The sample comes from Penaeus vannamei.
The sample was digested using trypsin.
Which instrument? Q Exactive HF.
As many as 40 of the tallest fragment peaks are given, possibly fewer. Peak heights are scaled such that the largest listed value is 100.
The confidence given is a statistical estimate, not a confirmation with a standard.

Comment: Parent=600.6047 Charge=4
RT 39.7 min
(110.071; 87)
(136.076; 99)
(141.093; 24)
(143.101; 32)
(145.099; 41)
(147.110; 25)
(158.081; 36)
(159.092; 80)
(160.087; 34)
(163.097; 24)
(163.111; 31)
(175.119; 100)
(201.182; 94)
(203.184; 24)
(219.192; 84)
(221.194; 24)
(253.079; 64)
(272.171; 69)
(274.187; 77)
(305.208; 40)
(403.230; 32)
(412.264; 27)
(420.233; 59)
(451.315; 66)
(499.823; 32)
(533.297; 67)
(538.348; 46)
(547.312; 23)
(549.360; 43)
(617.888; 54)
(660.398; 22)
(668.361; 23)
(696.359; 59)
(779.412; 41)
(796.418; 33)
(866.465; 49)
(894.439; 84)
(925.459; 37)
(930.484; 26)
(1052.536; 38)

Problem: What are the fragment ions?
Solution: 110.071 = imm. H, 136.076 = imm. Y, 159.092 = imm. W, 412.264 = y5^3, 451.315 = y1, 499.823 = y3^2, 533.297 = b3, 549.360 = y4^2, 617.888 = y5^2, 668.361 = a4, 696.359 = b4, 866.465 = b6, 1052.536 = b7

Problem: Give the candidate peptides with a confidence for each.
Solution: [iTRAQ8plex]-GGNYIGWLHVDK[iTRAQ8plex]K[iTRAQ8plex]
Match confidence: 99%
Alternatives: n/a